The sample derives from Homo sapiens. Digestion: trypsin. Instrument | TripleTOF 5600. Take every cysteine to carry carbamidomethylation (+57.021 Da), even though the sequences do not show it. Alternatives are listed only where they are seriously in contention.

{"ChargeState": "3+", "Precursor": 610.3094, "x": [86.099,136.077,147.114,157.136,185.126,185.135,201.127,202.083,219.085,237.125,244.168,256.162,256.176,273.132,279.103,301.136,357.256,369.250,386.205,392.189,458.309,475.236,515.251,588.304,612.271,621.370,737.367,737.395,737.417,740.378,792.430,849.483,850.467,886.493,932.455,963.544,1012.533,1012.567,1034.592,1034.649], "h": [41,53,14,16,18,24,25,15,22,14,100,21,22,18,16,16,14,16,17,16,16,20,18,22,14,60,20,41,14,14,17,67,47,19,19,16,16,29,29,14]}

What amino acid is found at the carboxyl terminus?
The residue is lysine (K).

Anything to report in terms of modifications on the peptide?
None.

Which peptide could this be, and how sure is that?
ASNLENSTYDLYTIPK
Confidence: confident, 99%

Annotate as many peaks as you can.
mz,ion
244.168,y2
849.483,y7
621.370,y5
136.077,Y immonium
86.099,L/I immonium
515.251,b5
386.205,b4
458.309,y4
1012.533,y8
202.083,internal-SN
612.271,b6-NH3
147.114,y1
357.256,y3

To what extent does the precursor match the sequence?
Error +9.5 ppm vs. calculated m/z 610.3036.

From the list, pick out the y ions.
y1, y2, y3, y4, y5, y7 and y8.

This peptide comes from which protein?
Coatomer subunit alpha (COPA, P53621), residues 383 to 398.